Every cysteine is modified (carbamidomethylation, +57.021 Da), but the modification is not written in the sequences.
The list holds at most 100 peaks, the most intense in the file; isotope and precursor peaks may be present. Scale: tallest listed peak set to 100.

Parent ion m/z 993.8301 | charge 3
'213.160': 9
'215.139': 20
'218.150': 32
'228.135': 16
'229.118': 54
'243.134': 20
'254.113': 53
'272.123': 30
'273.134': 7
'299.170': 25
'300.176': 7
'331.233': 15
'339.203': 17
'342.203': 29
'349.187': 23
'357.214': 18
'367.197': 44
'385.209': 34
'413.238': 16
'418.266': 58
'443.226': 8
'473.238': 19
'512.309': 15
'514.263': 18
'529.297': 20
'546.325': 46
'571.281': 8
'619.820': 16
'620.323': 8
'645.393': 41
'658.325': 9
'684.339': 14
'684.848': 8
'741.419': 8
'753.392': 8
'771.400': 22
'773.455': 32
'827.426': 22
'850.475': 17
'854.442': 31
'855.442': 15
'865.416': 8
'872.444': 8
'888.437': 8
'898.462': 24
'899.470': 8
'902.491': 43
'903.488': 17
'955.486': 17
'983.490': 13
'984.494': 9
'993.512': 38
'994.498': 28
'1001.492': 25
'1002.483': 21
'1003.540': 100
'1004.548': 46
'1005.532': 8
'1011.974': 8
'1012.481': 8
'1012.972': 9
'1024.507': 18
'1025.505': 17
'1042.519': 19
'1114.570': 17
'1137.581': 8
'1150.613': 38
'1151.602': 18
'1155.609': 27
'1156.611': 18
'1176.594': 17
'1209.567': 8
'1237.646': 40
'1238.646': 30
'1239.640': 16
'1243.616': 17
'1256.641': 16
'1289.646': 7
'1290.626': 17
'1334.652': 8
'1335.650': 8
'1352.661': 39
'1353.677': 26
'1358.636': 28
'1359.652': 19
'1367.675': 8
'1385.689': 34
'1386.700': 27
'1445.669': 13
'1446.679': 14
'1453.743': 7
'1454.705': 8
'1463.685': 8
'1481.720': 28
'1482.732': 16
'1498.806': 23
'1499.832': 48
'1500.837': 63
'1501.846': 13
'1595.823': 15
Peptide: SPSLPPTFAGSLTELEDSFTEQVQSLAK (secure, 99%)
Elemental formula: C132H207N31O47 | Calculated monoisotopic mass: 2978.4761 Da | Bond coverage: 21 of 27 | Species: Mus musculus | Neutral mass: 2978.468 Da | Order not fixed by the main ion series: S1-S3, P5-F8, A27-K28
Assigned peaks: int. LT 215.139, y2+ 218.150, int. QV 228.135, int. EL 243.134, b3-H2O+ 254.113, b3+ 272.123, y3+ 331.233, a4+ 357.214, b4-H2O+ 367.197, b4+ 385.209, y4+ 418.266, int. PPTF 443.226, int. PPTFA 514.263, y5-NH3+ 529.297, y5+ 546.325, y6+ 645.393, y7+ 773.455, b8+ 827.426, b9+ 898.462, b9+ isotope 899.470, y8+ 902.491, y8+ isotope 903.488, b10+ 955.486, y9+ 1003.540, y9+ isotope 1004.548, b11-H2O+ 1024.507, b11-H2O+ isotope 1025.505, b11+ 1042.519, b12-H2O+ 1137.581, y10+ 1150.613, b12+ 1155.609, b12+ isotope 1156.611, y11+ 1237.646, y11+ isotope 1238.646, y11+ 2nd isotope 1239.640, b13+ 1256.641, y24-NH3++ 1289.646, y12-H2O+ 1334.652, y12-H2O+ isotope 1335.650, y12+ 1352.661, b14-H2O+ 1367.675, b14+ 1385.689, b14+ isotope 1386.700, y13-H2O+ 1463.685, y13+ 1481.720, y13+ isotope 1482.732

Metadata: In terms of species, the sample is from Mus musculus. Sample conditions: material: whole brain; genotype: wild type (Grb2 fl/fl control). The proteins had been digested by trypsin. Instrument and fragmentation method: Q Exactive Plus, HCD.